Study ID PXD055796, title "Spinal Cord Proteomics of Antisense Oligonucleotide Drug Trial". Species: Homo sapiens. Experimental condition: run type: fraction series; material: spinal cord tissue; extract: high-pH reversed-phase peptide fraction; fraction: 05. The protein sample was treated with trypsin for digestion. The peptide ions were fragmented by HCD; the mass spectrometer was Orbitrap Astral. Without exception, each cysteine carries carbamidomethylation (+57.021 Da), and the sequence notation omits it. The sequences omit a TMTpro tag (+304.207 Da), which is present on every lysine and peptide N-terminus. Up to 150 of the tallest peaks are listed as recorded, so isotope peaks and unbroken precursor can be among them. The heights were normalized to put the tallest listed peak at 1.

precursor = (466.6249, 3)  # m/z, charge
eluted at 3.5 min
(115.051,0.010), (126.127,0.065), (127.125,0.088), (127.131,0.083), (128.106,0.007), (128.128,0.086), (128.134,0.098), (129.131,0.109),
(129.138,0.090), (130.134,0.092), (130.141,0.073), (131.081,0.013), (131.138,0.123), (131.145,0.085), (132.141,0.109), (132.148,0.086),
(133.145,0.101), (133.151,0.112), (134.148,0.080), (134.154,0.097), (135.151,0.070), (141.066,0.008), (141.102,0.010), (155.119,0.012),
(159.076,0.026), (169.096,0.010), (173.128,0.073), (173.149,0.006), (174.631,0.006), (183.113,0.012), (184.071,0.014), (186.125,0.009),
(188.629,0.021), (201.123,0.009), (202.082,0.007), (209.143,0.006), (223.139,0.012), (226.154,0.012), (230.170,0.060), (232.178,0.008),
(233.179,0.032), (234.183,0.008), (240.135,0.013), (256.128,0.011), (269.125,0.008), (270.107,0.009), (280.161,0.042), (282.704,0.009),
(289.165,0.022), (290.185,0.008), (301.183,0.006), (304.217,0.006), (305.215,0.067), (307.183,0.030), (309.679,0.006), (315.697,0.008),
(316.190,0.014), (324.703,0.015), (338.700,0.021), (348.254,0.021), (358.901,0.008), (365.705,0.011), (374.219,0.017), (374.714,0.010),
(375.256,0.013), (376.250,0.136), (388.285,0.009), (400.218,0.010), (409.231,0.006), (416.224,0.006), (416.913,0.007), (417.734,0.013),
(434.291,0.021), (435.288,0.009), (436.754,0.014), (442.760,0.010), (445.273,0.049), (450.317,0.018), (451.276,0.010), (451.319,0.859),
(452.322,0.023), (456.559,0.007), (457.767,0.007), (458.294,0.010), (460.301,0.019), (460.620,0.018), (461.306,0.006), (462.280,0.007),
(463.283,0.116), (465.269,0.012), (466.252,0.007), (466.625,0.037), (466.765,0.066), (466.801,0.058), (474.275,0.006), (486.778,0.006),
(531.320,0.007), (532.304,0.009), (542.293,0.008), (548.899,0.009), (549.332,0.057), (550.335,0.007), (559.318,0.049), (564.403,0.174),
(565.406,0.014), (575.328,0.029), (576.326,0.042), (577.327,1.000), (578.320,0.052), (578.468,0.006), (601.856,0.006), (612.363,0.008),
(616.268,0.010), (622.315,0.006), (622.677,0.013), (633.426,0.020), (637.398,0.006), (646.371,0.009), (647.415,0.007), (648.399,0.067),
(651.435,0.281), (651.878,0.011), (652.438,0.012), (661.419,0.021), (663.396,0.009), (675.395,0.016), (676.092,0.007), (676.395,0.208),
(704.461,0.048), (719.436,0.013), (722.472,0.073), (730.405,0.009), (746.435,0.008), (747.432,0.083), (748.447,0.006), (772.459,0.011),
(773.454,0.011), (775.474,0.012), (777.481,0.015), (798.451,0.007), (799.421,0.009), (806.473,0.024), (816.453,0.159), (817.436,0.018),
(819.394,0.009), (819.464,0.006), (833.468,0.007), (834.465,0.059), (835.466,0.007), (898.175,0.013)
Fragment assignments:
y1 451.319
y2 564.403
y2++ 282.704
y3 651.435
y4 722.472
b1 376.250
b2 463.283
b3 577.327
b4 676.395
b5 747.432
b6 834.465
y1-NH3 434.291
y3-H2O 633.426
y4-H2O 704.461
b2-H2O 445.273
b3-H2O 559.318
b5-NH3 730.405
b6-H2O 816.453
b6-NH3 817.436
a1 348.254
a2 435.288
a3 549.332
a4 648.399
a5 719.436
a6 806.473
precursor-H2O+++ 460.620
precursor+++ 466.625
int(AS-CO) 131.081
int(AS-H2O) 141.066
int(AS) 159.076
int(SI-CO) 173.128
int(SI-H2O) 183.113
int(SN-H2O) 184.071
int(SI) 201.123
int(SN) 202.082
intact tag 305.215
reporter 126.127
reporter 127.125
reporter 127.131
reporter 128.128
reporter 128.134
reporter 129.131
reporter 129.138
reporter 130.134
reporter 130.141
reporter 131.138
reporter 131.145
reporter 132.141
reporter 132.148
reporter 133.145
reporter 133.151
reporter 134.148
reporter 134.154
reporter 135.151
y1 isotope 452.322
a3 isotope 550.335
y2 isotope 565.406
y3 isotope 652.438
b6 isotope 835.466
Peptide: ASNVASIK
Chance of being right: 99%
PTMs: only the fixed ones
Molecular formula: C49[13C]14H110N12[15N]4O18
Theoretical neutral mass: 1396.8535 Da
Share of listed intensity explained: 82%
Protein match: Dystonin (DST, Q03001)
Protein positions: 991-998
Order not fixed by the main ion series: none